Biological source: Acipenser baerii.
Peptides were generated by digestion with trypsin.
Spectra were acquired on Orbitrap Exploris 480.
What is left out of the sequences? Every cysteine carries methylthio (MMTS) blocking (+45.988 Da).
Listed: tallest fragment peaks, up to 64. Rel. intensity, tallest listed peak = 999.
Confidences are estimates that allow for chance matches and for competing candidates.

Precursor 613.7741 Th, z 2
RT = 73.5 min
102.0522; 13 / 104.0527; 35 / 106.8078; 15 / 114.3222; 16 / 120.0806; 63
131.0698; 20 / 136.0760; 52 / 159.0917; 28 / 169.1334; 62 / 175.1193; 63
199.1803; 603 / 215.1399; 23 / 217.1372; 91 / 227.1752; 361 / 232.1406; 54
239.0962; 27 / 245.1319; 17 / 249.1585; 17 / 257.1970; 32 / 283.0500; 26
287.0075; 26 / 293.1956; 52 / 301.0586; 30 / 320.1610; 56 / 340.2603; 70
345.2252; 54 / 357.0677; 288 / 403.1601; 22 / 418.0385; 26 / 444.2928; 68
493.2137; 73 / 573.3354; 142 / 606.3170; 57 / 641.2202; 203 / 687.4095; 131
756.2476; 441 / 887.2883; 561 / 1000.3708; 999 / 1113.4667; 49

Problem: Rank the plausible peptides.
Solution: LILMDCMEGR, near certain, 99%

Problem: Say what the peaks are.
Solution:
| m/z | ion |
|---|---|
| 1000.3708 | y8 |
| 199.1803 | a2 |
| 887.2883 | y7 |
| 756.2476 | y6 |
| 227.1752 | b2 |
| 641.2202 | y5 |
| 217.1372 | int LM-CO |
| 340.2603 | b3 |
| 175.1193 | y1 |
| 232.1406 | y2 |
| 1113.4667 | y9 |
| 104.0527 | imm(M) |
| 245.1319 | int LM |

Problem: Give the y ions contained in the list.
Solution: y1, y2, y5, y6, y7, y8 and y9.

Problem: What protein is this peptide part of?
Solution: Ragulator complex protein LAMTOR2 (lamtor2, A0AAD8CIQ5, Acipenser oxyrinchus), residues 71 to 80.

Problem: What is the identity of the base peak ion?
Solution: It is y8 at m/z 1000.3708: the last 8 residues (LMDCMEGR), charge 1+.

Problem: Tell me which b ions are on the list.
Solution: b2 and b3.